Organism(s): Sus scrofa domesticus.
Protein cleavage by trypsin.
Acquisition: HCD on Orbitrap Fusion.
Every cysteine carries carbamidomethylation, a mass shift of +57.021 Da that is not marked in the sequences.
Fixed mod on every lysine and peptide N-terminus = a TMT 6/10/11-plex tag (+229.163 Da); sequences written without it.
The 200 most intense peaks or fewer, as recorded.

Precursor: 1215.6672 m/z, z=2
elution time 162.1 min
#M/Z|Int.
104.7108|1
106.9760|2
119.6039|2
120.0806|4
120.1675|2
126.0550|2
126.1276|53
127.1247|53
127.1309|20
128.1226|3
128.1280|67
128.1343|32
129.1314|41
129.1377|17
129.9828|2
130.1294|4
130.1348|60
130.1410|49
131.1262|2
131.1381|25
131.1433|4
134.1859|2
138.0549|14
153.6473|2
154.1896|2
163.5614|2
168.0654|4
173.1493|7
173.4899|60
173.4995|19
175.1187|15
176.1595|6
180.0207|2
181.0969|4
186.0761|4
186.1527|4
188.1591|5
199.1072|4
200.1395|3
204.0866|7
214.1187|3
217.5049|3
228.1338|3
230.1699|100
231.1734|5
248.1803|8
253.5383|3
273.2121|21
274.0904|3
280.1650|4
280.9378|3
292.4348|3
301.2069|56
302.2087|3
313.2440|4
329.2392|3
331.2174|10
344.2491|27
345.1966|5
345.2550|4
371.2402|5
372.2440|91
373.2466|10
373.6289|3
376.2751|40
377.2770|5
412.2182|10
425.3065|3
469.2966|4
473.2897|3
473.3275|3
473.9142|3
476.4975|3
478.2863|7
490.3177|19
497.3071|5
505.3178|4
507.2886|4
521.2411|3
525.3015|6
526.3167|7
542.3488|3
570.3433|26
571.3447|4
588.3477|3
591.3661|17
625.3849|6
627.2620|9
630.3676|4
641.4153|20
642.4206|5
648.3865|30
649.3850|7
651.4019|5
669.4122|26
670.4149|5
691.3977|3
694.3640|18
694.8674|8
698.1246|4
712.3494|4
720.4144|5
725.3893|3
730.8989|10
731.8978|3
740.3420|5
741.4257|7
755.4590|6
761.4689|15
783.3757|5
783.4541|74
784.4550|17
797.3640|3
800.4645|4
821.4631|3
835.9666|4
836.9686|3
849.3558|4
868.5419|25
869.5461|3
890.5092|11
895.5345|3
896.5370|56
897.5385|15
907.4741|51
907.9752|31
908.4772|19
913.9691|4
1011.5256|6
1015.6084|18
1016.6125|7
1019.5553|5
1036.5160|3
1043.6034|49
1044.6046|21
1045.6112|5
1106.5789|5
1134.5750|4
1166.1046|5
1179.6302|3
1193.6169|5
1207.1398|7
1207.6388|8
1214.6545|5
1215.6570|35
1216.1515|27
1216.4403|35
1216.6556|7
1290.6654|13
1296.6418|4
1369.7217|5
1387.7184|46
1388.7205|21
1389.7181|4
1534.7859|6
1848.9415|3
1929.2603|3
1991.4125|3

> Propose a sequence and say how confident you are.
{"AAPTVNLFPPSSEELGTNK": "very strong, 99%"}

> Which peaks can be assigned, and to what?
{"120.0806": "Imm-F", "126.1276": "reporter ion", "127.1247": "reporter ion", "127.1309": "reporter ion", "128.1226": "reporter ion", "128.1280": "reporter ion", "128.1343": "reporter ion", "129.1314": "reporter ion", "129.1377": "reporter ion", "130.1294": "reporter ion", "130.1348": "reporter ion", "130.1410": "reporter ion", "131.1381": "reporter ion", "131.1433": "reporter ion", "181.0969": "internal PT-H2O", "199.1072": "internal PT", "200.1395": "internal NL-CO", "214.1187": "internal VN", "228.1338": "internal NL", "230.1699": "tag ion", "231.1734": "tag ion isotope", "273.2121": "a1+", "301.2069": "b1+", "302.2087": "b1+ isotope", "344.2491": "a2+", "345.2550": "a2+ isotope", "372.2440": "b2+", "373.2466": "b2+ isotope", "376.2751": "y1+", "377.2770": "y1+ isotope", "412.2182": "internal PTVN", "469.2966": "b3+", "473.2897": "y2-NH3+", "490.3177": "y2+", "525.3015": "internal PTVNL", "542.3488": "a4+", "570.3433": "b4+", "571.3447": "b4+ isotope", "591.3661": "y3+", "627.2620": "internal PPSSEE", "641.4153": "a5+", "642.4206": "a5+ isotope", "648.3865": "y4+", "649.3850": "y4+ isotope", "651.4019": "b5-H2O+", "669.4122": "b5+", "670.4149": "b5+ isotope", "694.3640": "y11++", "694.8674": "y11++ isotope", "755.4590": "a6+", "761.4689": "y5+", "783.4541": "b6+", "784.4550": "b6+ isotope", "868.5419": "a7+", "869.5461": "a7+ isotope", "890.5092": "y6+", "896.5370": "b7+", "897.5385": "b7+ isotope", "1015.6084": "a8+", "1016.6125": "a8+ isotope", "1019.5553": "y7+", "1043.6034": "b8+", "1044.6046": "b8+ isotope", "1045.6112": "b8+ 2nd isotope", "1106.5789": "y8+", "1193.6169": "y9+", "1207.1398": "prec-NH3++", "1207.6388": "prec-NH3++ isotope", "1215.6570": "prec++", "1216.1515": "prec++ isotope", "1216.6556": "prec++ 2nd isotope", "1290.6654": "y10+", "1369.7217": "y11-H2O+", "1387.7184": "y11+", "1388.7205": "y11+ isotope", "1389.7181": "y11+ 2nd isotope", "1534.7859": "y12+"}